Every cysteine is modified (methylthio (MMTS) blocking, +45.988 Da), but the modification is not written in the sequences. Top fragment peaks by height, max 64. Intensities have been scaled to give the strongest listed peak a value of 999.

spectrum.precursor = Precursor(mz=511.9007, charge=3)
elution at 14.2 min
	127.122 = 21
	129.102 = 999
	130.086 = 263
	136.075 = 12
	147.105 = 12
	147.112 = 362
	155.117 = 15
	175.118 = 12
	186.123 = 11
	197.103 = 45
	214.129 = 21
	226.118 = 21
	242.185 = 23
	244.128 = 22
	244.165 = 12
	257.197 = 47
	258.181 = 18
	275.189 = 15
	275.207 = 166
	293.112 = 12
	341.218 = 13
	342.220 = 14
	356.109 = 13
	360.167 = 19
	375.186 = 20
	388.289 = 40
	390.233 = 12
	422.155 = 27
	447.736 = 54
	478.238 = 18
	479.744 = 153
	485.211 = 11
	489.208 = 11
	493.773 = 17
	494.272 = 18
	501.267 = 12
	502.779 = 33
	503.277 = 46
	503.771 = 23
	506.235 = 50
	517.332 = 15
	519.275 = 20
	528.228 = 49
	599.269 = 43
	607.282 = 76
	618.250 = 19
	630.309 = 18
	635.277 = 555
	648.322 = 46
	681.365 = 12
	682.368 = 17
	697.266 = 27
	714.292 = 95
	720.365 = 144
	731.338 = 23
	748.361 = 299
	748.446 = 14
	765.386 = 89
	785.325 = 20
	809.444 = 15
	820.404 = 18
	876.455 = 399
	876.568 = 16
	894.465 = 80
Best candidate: (+26.02)-KEEDADATEEDKK (0.80)
Measured neutral mass: 1532.680 Da
Fragment annotation:
ion	m/z
a1	127.122
y1-H2O	129.102
y1-NH3	130.086
y1	147.112
b1	155.117
y2-H2O	257.197
y2-NH3	258.181
y2	275.207
y6²⁺	375.186
y3	390.233
y4-H2O	501.267
y4	519.275
b4	528.228
b5	599.269
y5-H2O	630.309
y5	648.322
b6-NH3	697.266
b6	714.292
b7	785.325
y7	820.404

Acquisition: The origin of the sample is Marchantia polymorpha. The protein sample was treated with trypsin for digestion. Acquisition details: instrument Orbitrap Exploris 480, fragmentation HCD.